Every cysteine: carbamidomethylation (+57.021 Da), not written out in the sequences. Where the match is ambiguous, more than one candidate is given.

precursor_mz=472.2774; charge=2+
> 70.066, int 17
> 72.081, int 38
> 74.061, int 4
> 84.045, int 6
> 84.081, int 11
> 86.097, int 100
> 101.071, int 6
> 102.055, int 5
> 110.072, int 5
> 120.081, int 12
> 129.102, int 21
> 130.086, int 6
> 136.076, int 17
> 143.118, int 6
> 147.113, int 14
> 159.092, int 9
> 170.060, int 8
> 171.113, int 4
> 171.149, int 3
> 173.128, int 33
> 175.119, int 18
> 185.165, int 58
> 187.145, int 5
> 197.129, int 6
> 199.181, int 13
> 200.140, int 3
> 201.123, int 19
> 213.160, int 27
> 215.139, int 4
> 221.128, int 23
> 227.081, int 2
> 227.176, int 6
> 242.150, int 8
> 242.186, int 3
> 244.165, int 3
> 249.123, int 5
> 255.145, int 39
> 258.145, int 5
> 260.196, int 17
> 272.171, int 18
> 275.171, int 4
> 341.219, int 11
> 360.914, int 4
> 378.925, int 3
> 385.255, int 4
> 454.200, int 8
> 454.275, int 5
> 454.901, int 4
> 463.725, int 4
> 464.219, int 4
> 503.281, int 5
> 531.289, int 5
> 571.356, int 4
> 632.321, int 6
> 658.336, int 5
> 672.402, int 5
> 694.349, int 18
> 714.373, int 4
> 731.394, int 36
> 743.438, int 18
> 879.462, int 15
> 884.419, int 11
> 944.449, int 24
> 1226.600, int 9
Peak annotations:
| m/z | ion |
|---|---|
| 147.113 | y(1) +K |
| 275.171 | y(2) +Q |
| 503.281 | y(4) +DL |
| 632.321 | y(5) +E |
| 731.394 | y(6) +V |
| 213.160 | b(2) +LV |
| 129.102 | y(1)-H2O |
| 130.086 | y(1)-NH3 |
| 258.145 | y(2)-NH3 |
| 714.373 | y(6)-NH3 |
| 185.165 | a(2) |
| 72.081 | imm V |
| 84.045 | imm E-H2O |
| 84.081 | imm K-NH3 |
| 86.097 | imm L/I |
| 101.071 | imm Q |
| 102.055 | imm E |
Putative IDs:
  LVVEDLQK | medium, 80%
  VLDIDLQK | very low, 20%

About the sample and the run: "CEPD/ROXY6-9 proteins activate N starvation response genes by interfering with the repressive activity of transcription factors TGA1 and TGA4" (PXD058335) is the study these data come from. This sample is of Arabidopsis thaliana origin. Sample conditions: strain: Col-0; material: root; treatment: biotin 150 µM, 1 h; extract: streptavidin pull-down of biotinylated proteins. The protein sample was treated with trypsin for digestion. The mass spectrometer was Q Exactive HF. The peak lists were processed by MaxQuant, which moves fragments of known charge to their 1+ m/z.